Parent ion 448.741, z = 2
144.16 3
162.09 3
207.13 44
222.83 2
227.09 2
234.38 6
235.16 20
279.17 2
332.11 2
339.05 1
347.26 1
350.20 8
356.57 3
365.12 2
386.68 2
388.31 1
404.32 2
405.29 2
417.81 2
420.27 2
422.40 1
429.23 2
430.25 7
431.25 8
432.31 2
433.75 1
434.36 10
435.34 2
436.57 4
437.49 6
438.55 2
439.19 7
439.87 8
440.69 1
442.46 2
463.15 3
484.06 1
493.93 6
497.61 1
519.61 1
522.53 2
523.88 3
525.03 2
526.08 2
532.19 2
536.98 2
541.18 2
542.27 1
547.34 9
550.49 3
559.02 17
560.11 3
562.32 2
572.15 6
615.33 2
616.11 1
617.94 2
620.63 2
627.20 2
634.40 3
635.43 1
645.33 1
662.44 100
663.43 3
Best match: SFDISISK
Estimated confidence: 99%
PTMs: none; Calculated mass: 895.4651 Da; Explained intensity: 56%; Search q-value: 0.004; Protein's organism: Magallana gigas; Observed mass: 895.467 Da; Cleavage: one end was not made by the enzyme; Stretches of unproven order: S1-F2, S5-I6, S7-K8
Assignments:
a2: 207.13
b2: 235.16
b3: 350.20
y4: 434.36
p-18^2: 439.87
y5: 547.34
y6: 662.44
b6: 663.43

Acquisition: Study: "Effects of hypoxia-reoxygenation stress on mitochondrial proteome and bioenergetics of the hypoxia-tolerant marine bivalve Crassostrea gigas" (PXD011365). Origin (species): Magallana gigas. Experimental condition: material: gill mitochondria. The peptides result from digestion with trypsin. Peptide fragmentation: CID. Low-resolution MS/MS; allow 0.5 m/z on fragment masses.